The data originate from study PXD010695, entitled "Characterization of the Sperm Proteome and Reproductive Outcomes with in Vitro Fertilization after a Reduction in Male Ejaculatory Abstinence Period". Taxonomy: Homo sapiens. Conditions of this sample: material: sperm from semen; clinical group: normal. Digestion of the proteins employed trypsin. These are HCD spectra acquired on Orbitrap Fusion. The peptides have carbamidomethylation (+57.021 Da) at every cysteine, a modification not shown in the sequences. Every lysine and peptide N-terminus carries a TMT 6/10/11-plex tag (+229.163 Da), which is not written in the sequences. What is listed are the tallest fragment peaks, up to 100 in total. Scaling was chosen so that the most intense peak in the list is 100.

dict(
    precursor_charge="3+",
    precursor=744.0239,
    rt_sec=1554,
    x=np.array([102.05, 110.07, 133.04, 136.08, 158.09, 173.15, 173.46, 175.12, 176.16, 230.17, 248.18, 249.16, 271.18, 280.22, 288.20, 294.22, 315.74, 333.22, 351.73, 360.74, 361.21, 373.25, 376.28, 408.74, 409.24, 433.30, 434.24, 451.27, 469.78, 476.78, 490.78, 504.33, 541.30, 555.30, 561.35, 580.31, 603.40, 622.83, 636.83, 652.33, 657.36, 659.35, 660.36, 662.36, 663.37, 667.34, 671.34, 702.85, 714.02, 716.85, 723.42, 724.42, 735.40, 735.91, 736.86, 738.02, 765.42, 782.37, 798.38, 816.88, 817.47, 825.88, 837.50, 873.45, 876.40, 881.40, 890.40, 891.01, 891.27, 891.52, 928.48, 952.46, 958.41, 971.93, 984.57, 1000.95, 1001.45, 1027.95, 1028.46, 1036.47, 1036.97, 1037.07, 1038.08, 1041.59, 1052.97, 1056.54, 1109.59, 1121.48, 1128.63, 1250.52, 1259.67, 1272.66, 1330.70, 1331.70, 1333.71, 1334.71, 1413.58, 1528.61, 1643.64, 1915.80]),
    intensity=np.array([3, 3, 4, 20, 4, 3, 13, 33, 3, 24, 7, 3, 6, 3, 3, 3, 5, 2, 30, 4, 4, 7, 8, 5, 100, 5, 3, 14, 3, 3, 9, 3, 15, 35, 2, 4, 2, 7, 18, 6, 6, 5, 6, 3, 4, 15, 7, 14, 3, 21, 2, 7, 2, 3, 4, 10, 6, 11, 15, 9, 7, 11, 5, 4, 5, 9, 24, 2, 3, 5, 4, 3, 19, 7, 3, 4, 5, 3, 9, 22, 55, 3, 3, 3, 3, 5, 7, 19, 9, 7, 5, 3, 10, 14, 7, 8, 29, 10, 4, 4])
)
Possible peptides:
* KDDYEYCMSEYLR, probability 99%
PTMs: only the fixed ones
Explained intensity: 58%
Bonds covered: 12 of 12
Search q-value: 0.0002
Source protein: Geranylgeranyl transferase type-2 subunit beta (RABGGTB, P53611)
Residues: 34-46
Neutral mass: 2229.050 Da
Peak annotations: 409.24 b3(2+), 555.30 b5(2+), 175.12 y1, 351.73 b2(2+), 1413.58 y10, 230.17 intact tag, 890.40 b10(2+), 716.85 b7(2+), 136.08 immonium Y, 958.41 y7, 1121.48 y8, 636.83 b6(2+), 667.34 y5, 798.38 y6, 451.27 y3, 782.37 b8(2+), 825.88 b9(2+), 738.02 parent-18(3+), 1528.61 y11, 816.88 b9-18(2+), 490.78 b4(2+), 881.40 b10-18(2+), 1250.52 y9, 971.93 b11(2+), 1109.59 b5, 271.18 y2-17, 580.31 y4, 133.04 immonium C(cam), 1643.64 y12, 158.09 y1-17, 1272.66 b6, 288.20 y2, 294.22 b1(2+), 102.05 immonium E, 434.24 y3-17